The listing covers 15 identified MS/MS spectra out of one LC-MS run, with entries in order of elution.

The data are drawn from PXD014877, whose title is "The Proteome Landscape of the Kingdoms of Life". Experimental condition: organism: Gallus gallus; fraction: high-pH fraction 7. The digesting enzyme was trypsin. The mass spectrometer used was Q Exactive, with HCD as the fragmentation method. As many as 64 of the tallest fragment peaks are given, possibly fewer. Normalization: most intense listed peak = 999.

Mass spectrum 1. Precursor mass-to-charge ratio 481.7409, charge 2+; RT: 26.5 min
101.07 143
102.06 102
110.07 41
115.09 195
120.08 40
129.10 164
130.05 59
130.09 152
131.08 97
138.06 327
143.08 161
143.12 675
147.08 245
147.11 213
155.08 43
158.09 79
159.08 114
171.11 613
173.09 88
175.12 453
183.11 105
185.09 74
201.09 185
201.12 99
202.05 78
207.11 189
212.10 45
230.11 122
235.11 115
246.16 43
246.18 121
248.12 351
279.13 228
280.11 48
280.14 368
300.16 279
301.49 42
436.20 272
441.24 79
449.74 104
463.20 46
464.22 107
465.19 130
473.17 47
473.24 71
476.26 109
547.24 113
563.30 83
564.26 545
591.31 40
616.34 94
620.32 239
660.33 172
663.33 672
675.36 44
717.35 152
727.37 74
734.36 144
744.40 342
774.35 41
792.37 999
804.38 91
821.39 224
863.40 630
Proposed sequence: VAEVQC[Carbamidomethyl]TR
Probability correct: 99%
Modifications: carbamidomethylation on C6
Measured neutral mass: 961.467 Da
Order not shown by the fragments: C6-T7
Peak identities:
y1 175.12
y3 436.20
y4 564.26
y5 663.33
y6 792.37
y7 863.40
b2 171.11
b3 300.16
y1-NH3 158.09
y6-H2O 774.35
a2 143.12
internal-AE-CO 173.09
internal-AE 201.09
imm Q 101.07
imm E 102.06

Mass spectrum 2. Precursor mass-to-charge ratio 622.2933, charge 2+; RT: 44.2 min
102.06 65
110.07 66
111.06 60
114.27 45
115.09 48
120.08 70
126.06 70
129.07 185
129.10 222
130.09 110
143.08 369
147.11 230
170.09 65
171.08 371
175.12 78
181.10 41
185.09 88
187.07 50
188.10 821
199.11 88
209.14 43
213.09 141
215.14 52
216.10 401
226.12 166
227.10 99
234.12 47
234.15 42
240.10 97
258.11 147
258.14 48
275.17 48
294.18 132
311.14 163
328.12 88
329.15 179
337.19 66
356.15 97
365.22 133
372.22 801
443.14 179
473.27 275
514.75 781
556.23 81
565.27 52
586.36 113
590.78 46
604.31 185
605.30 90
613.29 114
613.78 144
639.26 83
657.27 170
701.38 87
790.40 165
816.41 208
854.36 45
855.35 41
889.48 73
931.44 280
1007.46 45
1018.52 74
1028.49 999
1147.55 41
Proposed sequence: NTPDDDITPQK
Probability correct: 99%
Modifications: none
Measured neutral mass: 1242.572 Da
Order not shown by the fragments: none
Peak identities:
y1 147.11
y2 275.17
y3 372.22
y4 473.27
y5 586.36
y6 701.38
y7 816.41
y8 931.44
y9 1028.49
y9++ 514.75
y10++ 565.27
b2 216.10
y1-H2O 129.10
y1-NH3 130.09
y2-NH3 258.14
b8-H2O 854.36
b8-NH3 855.35
a2 188.10
p-H2O++ 613.29
p-NH3++ 613.78
internal-TP-H2O 181.10
internal-PD-CO 185.09
internal-TP 199.11
internal-PD 213.09
internal-IT 215.14
internal-PQ 226.12
internal-PDD 328.12
internal-PDDD 443.14
internal-PDDDI 556.23
internal-PDDDIT 657.27

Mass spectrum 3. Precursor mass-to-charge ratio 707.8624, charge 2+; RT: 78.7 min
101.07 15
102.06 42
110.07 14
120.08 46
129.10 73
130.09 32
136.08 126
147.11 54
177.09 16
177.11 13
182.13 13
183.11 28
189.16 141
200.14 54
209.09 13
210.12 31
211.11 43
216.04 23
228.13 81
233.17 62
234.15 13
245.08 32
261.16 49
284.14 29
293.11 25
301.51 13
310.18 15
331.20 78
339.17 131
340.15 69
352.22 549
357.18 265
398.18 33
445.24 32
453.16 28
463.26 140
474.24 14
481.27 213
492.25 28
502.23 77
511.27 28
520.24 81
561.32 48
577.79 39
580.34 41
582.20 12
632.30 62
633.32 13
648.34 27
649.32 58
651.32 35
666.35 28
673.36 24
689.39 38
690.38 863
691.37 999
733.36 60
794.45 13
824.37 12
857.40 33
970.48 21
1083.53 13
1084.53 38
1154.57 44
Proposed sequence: LFAEC[Carbamidomethyl]HVINPSK
Probability correct: 90%
Modifications: carbamidomethylation on C5
Measured neutral mass: 1413.710 Da
Order not shown by the fragments: E4-C5, H6-V7
Peak identities:
y1 147.11
y2 234.15
y3 331.20
y4 445.24
y7 794.45
y9 1083.53
y10 1154.57
y10++ 577.79
y11++ 651.32
b2 261.16
b7 857.40
b8 970.48
b9 1084.53
y1-H2O 129.10
y1-NH3 130.09
a2 233.17
imm E 102.06
imm H 110.07
imm F 120.08

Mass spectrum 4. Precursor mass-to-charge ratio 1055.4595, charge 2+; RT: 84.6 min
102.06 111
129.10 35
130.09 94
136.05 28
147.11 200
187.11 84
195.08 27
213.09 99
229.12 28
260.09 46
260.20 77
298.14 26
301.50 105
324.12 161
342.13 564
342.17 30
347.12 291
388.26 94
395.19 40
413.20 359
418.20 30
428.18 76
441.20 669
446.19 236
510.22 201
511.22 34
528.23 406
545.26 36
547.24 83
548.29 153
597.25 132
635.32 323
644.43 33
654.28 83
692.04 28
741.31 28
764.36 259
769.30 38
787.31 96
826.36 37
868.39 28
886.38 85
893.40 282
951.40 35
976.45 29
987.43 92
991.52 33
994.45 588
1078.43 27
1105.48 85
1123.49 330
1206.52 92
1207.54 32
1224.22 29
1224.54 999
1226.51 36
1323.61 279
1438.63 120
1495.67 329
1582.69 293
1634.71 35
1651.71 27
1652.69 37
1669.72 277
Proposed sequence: [Gln->pyro-Glu]-QTEVSSGDVTETEESC[Carbamidomethyl]QIK
Probability correct: 99%
Modifications: cyclisation to pyroglutamate on the N-terminus and carbamidomethylation on C16
Measured neutral mass: 2108.904 Da
Order not shown by the fragments: Q1-T2
Peak identities:
y1 147.11
y2 260.20
y3 388.26
y4 548.29
y5 635.32
y6 764.36
y7 893.40
y8 994.45
y9 1123.49
y10 1224.54
y11 1323.61
y12 1438.63
y13 1495.67
y14 1582.69
y15 1669.72
b2 213.09
b3 342.13
b4 441.20
b5 528.23
b8 787.31
b9 886.38
b10 987.43
y1-H2O 129.10
y1-NH3 130.09
y9-H2O 1105.48
y15-H2O 1651.71
y15-NH3 1652.69
y15-H2O++ 826.36
b2-H2O 195.08
b3-H2O 324.12
b5-H2O 510.22
b6-H2O 597.25
b7-H2O 654.28
b8-H2O 769.30
a4 413.20
internal-VS 187.11
internal-EV 229.12
internal-SGD 260.09
internal-SSGD 347.12
imm E 102.06

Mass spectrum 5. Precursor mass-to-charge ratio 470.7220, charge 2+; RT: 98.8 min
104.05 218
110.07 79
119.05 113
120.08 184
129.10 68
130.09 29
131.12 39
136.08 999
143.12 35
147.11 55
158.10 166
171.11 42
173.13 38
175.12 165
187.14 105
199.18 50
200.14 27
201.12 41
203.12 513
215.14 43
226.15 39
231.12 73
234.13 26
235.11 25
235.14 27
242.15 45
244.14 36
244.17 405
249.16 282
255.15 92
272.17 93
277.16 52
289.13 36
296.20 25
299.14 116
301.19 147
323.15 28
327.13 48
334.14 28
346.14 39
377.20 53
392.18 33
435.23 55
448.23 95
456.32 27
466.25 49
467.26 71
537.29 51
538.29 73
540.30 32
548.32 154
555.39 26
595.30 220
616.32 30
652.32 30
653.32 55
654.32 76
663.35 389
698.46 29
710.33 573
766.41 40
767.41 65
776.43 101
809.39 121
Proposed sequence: MVDFAAMR
Probability correct: 99%
Modifications: none
Measured neutral mass: 939.429 Da
Order not shown by the fragments: A6-M7
Peak identities:
y1 175.12
y3 377.20
y4 448.23
y5 595.30
y6 710.33
y7 809.39
b2 231.12
b3 346.14
y2-NH3 289.13
a2 203.12
internal-DFA 334.14
imm M 104.05
imm F 120.08

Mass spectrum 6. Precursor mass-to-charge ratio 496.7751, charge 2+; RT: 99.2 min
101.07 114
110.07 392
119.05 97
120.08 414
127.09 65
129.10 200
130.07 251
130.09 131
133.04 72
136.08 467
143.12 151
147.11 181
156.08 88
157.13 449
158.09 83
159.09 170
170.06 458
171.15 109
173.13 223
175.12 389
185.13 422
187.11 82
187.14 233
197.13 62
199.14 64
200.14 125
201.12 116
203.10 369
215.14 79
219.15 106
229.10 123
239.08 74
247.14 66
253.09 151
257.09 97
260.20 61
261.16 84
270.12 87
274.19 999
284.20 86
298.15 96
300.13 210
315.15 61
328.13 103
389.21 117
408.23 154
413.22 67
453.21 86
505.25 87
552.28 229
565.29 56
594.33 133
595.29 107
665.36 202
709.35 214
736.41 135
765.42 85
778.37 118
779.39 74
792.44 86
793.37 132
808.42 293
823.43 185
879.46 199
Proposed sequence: LAVDSVFNK
Probability correct: 99%
Modifications: none
Measured neutral mass: 991.536 Da
Order not shown by the fragments: S5-V6
Peak identities:
y1 147.11
y2 261.16
y3 408.23
y5 594.33
y6 709.35
y7 808.42
y8 879.46
b2 185.13
b3 284.20
y1-H2O 129.10
y1-NH3 130.09
a2 157.13
imm F 120.08

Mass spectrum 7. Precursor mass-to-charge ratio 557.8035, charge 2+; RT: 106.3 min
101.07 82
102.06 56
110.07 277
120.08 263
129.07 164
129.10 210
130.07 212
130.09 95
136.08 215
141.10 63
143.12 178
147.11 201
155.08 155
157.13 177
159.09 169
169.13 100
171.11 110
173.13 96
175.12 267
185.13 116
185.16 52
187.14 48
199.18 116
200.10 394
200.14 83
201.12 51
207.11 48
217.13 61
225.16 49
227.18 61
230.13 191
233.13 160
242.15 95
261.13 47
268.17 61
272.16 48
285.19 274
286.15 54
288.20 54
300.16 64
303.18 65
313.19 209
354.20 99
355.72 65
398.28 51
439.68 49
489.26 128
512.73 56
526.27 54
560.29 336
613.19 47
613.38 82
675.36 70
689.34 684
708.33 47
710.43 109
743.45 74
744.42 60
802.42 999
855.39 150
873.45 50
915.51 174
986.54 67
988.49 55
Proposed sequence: AGAILEAWQR
Probability correct: 99%
Modifications: none
Measured neutral mass: 1113.592 Da
Order not shown by the fragments: A1-G2, A7-W8
Peak identities:
y1 175.12
y2 303.18
y4 560.29
y5 689.34
y6 802.42
y7 915.51
y8 986.54
b2 129.07
b3 200.10
b4 313.19
y2-NH3 286.15
a2 101.07
a4 285.19
internal-AI-CO 157.13
internal-AI 185.13
internal-IL-CO 199.18
internal-IL 227.18
internal-GAI 242.15
imm E 102.06
imm W 159.09

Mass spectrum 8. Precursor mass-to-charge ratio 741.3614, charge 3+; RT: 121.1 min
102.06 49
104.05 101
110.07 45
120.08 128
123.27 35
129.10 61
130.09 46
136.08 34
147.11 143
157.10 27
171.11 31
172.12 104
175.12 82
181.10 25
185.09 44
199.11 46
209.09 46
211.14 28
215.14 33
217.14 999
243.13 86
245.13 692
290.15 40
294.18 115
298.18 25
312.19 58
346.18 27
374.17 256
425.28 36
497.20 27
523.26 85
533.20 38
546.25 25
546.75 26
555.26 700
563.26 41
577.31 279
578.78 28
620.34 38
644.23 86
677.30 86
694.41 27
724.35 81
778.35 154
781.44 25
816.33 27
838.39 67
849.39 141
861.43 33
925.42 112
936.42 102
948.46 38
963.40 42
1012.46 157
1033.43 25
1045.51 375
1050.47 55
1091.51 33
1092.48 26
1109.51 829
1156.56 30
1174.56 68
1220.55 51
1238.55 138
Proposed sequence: TPLLSSLSATSNNSATNC[Carbamidomethyl]IDR
Probability correct: 90%
Modifications: carbamidomethylation on C18
Measured neutral mass: 2221.062 Da
Order not shown by the fragments: T1-P2, S5-N12, C18-I19
Peak identities:
y1 175.12
y2 290.15
y4 563.26
y5 677.30
y6 778.35
y7 849.39
y8 936.42
y9 1050.47
b2 199.11
b3 312.19
b4 425.28
y9-NH3 1033.43
b2-H2O 181.10
b3-H2O 294.18
b7-H2O 694.41
b8-H2O 781.44
a2 171.11

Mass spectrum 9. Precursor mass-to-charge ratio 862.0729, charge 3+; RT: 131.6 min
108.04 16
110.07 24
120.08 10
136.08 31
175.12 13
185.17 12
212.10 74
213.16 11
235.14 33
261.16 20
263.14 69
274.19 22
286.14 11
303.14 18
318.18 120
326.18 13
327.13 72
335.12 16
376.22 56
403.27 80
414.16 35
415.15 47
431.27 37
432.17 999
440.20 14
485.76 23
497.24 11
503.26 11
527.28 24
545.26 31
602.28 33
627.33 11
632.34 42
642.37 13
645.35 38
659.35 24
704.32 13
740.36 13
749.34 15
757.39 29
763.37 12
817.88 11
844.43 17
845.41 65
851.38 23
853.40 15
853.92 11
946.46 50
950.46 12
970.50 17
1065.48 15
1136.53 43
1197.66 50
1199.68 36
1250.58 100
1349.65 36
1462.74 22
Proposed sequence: HVGHTLPLDYSNNADVFYTHHF
Probability correct: 90%
Modifications: none
Measured neutral mass: 2583.197 Da
Order not shown by the fragments: H1-L6, P7-D9, Y10-N12, Y18-T19, H21-F22
Peak identities:
y2 303.14
y3 440.20
y5 704.32
y6 851.38
y7 950.46
y8 1065.48
y9 1136.53
y10 1250.58
b6 645.35
b9 970.50
b9++ 485.76
b15++ 817.88
b6-H2O 627.33
imm H 110.07
imm F 120.08
imm Y 136.08
Likely also present: TPSIQPGLVAQPPSFGK, 2+, precursor 862.47. Ions: b3 286.14, b5 527.28, y6 632.34, y12 1197.66

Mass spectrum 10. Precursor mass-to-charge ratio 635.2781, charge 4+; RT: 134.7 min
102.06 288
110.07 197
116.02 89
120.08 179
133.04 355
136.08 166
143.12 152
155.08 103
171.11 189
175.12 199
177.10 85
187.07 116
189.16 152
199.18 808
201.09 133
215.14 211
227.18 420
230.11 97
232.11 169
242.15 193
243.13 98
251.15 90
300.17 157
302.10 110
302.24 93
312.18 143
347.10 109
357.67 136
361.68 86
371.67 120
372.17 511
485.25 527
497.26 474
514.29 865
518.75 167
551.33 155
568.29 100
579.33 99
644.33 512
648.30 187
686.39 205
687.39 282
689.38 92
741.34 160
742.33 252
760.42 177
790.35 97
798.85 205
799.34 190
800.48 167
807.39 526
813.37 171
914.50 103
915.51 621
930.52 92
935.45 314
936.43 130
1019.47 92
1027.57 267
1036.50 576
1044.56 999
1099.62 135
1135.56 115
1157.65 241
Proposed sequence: SFHLPC[Carbamidomethyl]AEDGEC[Carbamidomethyl]VTQYFGQHR
Probability correct: 99%
Modifications: carbamidomethylation on C6 and carbamidomethylation on C12
Measured neutral mass: 2537.083 Da
Order not shown by the fragments: S1-H3, P5-C6, G10-E11, G18-Q19
Peak identities:
y1 175.12
y2 312.18
y4 497.26
y5 644.33
y6 807.39
y7 935.45
y8 1036.50
y8++ 518.75
y9 1135.56
y9++ 568.29
y10++ 648.30
y12++ 741.34
y13++ 798.85
b3 372.17
b4 485.25
b4++ 243.13
b6 742.33
b6++ 371.67
b7 813.37
y8-NH3 1019.47
internal-EDG 302.10
internal-GEC[Carbamidomethyl] 347.10
imm E 102.06
imm H 110.07
imm F 120.08
imm C(cam) 133.04
imm Y 136.08
Likely also present: ELPGLAQVGVMR, 2+, precursor 635.35. Ions: y6 689.38, y7 760.42, y9 930.52, y10 1027.57

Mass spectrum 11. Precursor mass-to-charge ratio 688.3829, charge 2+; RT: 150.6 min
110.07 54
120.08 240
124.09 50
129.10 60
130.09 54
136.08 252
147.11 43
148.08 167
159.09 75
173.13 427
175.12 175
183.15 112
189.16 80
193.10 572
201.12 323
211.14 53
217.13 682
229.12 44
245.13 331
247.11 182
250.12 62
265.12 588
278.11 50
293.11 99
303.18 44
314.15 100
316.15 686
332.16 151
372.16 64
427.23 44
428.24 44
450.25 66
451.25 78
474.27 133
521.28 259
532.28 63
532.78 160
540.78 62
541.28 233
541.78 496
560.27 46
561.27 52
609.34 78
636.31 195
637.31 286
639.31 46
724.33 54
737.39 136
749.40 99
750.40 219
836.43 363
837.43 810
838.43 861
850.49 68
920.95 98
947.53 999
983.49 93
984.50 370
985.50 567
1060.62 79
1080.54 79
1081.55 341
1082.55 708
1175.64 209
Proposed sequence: SIDLPIQASLYR
Probability correct: 99%
Modifications: none
Measured neutral mass: 1374.751 Da
Order not shown by the fragments: S1-I2, P5-I6, A8-Y11
Peak identities:
y1 175.12
y5 609.34
y6 737.39
y8 947.53
y8++ 474.27
y9 1060.62
y10 1175.64
b2 201.12
b3 316.15
b7-NH3 750.40
a2 173.13
imm Y 136.08
Likely also present: EYPFSLDAFQR, 2+, precursor 686.83. Ions: b2 293.11, y2 303.18, y3 450.25, y4 521.28, y5 636.31, y6 749.40, y7 836.43, y8 983.49

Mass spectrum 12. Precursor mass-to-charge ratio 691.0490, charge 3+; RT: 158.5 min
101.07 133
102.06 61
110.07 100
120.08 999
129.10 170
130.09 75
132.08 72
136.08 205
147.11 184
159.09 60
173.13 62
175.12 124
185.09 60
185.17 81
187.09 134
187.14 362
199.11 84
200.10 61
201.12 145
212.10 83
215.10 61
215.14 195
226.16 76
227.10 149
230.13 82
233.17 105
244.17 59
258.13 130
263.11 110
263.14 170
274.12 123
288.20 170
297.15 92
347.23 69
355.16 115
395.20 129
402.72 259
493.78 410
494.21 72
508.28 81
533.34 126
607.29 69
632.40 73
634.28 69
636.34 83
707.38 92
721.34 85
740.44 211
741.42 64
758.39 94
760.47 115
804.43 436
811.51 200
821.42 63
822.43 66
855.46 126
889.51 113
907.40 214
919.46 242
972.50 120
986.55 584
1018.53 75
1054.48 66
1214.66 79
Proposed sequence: TILSNQTVDIPEQVSVSLK
Probability correct: 99%
Modifications: none
Measured neutral mass: 2070.125 Da
Order not shown by the fragments: T1-I2, L3-V8, S15-V16, S17-L18
Peak identities:
y1 147.11
y3 347.23
y5 533.34
y6 632.40
y7 760.47
y8 889.51
y9 986.55
y9++ 493.78
y11 1214.66
b2 215.14
b9 972.50
y1-H2O 129.10
y1-NH3 130.09
a2 187.14
internal-PEQ 355.16
imm Q 101.07
imm E 102.06
Likely also present: LC[Carbamidomethyl]YGLNADFVDPAQITM[Oxidation]K, 3+, precursor 691.33. Ions: b2 274.12, y3 395.20, b4 494.21, y4 508.28, b5 607.29, y5 636.34, y6 707.38, y7 804.43, b8 907.40, y8 919.46, y9 1018.53

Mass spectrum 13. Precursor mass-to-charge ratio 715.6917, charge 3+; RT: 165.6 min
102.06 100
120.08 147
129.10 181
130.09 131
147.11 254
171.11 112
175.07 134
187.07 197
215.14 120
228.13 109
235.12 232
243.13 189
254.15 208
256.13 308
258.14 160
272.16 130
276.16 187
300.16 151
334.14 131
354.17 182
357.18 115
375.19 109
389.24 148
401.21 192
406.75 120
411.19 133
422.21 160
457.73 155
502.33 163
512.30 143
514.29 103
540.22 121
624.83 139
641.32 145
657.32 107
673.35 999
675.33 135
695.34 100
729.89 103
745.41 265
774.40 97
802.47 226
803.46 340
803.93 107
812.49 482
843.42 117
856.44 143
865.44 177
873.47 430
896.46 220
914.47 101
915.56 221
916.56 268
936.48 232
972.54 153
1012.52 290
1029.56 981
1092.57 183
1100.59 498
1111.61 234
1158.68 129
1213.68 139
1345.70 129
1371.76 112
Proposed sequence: [Gln->pyro-Glu]-QELGEFIPHVGQLSDHSIR
Probability correct: 90%
Modifications: cyclisation to pyroglutamate on the N-terminus
Measured neutral mass: 2144.053 Da
Order not shown by the fragments: Q1-L3, G11-D15, H16-R19
Peak identities:
y4 512.30
y9 1012.52
y10 1111.61
y11++ 624.83
y12 1345.70
y12++ 673.35
y13++ 729.89
y16++ 896.46
b3 354.17
b4 411.19
b5 540.22
internal-ELG 300.16
internal-GEF 334.14
internal-HVGQ 422.21
imm E 102.06
imm F 120.08
Likely also present: GTIEILSDVQLIK, 2+, precursor 714.92. Ions: y1 147.11, b3 272.16, b4 401.21, b5 514.29, y7 802.47

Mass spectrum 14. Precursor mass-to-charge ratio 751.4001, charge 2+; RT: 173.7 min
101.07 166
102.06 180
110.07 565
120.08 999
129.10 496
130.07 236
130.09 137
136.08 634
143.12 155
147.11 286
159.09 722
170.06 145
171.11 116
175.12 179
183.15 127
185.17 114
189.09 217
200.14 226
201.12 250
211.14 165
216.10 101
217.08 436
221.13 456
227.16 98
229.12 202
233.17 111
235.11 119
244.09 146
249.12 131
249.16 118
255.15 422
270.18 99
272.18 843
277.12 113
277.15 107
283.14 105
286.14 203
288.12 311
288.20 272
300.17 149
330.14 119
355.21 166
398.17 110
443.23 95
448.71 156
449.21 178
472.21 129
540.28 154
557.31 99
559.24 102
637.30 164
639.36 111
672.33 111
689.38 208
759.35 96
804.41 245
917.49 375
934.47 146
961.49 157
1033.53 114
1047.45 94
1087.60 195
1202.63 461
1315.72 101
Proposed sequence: WLDGLLDSQDLVK
Probability correct: 99%
Modifications: none
Measured neutral mass: 1500.786 Da
Order not shown by the fragments: S8-V12
Peak identities:
y1 147.11
y6 689.38
y7 804.41
y8 917.49
y10 1087.60
y11 1202.63
y12 1315.72
b2 300.17
b4 472.21
y1-H2O 129.10
y1-NH3 130.09
a2 272.18
internal-LDG 286.14
imm Q 101.07
imm W 159.09

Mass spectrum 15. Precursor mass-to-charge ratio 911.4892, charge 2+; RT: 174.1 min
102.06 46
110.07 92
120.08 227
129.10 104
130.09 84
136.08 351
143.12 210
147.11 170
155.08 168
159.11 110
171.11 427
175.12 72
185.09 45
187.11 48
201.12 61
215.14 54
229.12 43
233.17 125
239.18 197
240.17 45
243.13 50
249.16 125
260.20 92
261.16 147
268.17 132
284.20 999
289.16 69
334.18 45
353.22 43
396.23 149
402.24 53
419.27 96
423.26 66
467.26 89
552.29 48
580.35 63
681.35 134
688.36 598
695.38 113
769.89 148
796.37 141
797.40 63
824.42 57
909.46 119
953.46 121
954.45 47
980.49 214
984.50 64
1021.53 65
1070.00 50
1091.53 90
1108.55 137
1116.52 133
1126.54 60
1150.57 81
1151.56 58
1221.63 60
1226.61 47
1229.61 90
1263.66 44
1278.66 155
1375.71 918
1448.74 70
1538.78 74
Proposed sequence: FIIANLEDQIEVVYR
Probability correct: 90%
Modifications: none
Measured neutral mass: 1820.964 Da
Order not shown by the fragments: F1-I2, A4-N5, D8-Y14
Peak identities:
y1 175.12
y8 1021.53
y9 1150.57
y10 1263.66
y12 1448.74
b2 261.16
a2 233.17
imm E 102.06
imm F 120.08
imm Y 136.08